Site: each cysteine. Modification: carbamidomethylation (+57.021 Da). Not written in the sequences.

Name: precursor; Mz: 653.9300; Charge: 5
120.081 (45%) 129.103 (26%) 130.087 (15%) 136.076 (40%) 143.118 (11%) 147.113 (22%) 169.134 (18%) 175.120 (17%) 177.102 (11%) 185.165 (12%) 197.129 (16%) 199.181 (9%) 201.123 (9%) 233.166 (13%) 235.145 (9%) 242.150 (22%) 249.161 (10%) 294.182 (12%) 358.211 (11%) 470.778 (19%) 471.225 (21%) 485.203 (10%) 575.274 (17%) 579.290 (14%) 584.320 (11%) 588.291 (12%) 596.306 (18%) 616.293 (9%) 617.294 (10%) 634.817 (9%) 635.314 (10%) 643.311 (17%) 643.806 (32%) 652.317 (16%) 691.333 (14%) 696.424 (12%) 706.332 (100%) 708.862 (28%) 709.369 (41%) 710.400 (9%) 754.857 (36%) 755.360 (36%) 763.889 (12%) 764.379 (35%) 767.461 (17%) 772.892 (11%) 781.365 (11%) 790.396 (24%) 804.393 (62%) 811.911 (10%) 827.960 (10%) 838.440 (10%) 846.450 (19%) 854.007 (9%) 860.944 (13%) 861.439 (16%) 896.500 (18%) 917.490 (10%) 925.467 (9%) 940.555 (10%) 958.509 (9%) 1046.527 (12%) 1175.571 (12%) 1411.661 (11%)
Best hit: VYAHIYHQHFDPVIQLQEEAHLNTSFK at M+1
Chance of being right: 90%
Lower-ranked matches: none close
Modified residues: none
Molecular formula: C151H218N40O42
Calculated mass: 3263.6152 Da
Protein: MOB kinase activator 1B (MOB1B, Q7L9L4)
Protein positions: 158-184
Observed mass: 3264.614 Da (M+1 peak)
Residues the ladder does not order: V1-I5, Y6-D11, H21-L22, N23-S25
Peak assignments:
120.081 (45%)(imm F) 129.103 (26%)(y1-18) 130.087 (15%)(y1-17) 136.076 (40%)(imm Y) 143.118 (11%)(unknown) 147.113 (22%)(y1) 169.134 (18%)(PV-28 internal) 175.120 (17%)(unknown) 177.102 (11%)(unknown) 185.165 (12%)(unknown) 197.129 (16%)(PV internal) 199.181 (9%)(unknown) 201.123 (9%)(unknown) 233.166 (13%)(unknown) 235.145 (9%)(a2) 242.150 (22%)(IQ internal) 249.161 (10%)(unknown) 294.182 (12%)(y2) 358.211 (11%)(unknown) 470.778 (19%)(unknown) 471.225 (21%)(b11^3) 485.203 (10%)(unknown) 575.274 (17%)(unknown) 579.290 (14%)(y10-18^2) 584.320 (11%)(b5) 588.291 (12%)(y10^2) 596.306 (18%)(y5) 616.293 (9%)(unknown) 617.294 (10%)(unknown) 634.817 (9%)(unknown) 635.314 (10%)(unknown) 643.311 (17%)(y11-18^2) 643.806 (32%)(y11-17^2) 652.317 (16%)(y11^2) 691.333 (14%)(unknown) 696.424 (12%)(unknown) 706.332 (100%)(b11^2) 708.862 (28%)(y12^2) 709.369 (41%)(y12^2+i) 710.400 (9%)(unknown) 754.857 (36%)(b12^2) 755.360 (36%)(b12^2+i) 763.889 (12%)(y13-18^2) 764.379 (35%)(y13-17^2) 767.461 (17%)(unknown) 772.892 (11%)(y13^2) 781.365 (11%)(unknown) 790.396 (24%)(unknown) 804.393 (62%)(b13^2) 811.911 (10%)(unknown) 827.960 (10%)(unknown) 838.440 (10%)(unknown) 846.450 (19%)(y7) 854.007 (9%)(unknown) 860.944 (13%)(b14^2) 861.439 (16%)(b14^2+i) 896.500 (18%)(unknown) 917.490 (10%)(y8) 925.467 (9%)(unknown) 940.555 (10%)(unknown) 958.509 (9%)(unknown) 1046.527 (12%)(y9) 1175.571 (12%)(y10) 1411.661 (11%)(b11)

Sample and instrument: The sample originates from Homo sapiens. Sample details: run type: fraction series; strain: HEK293; material: cells; dose: 250 µg peptide; fraction: 05. Protein digestion was performed with trypsin. Fragmentation | HCD.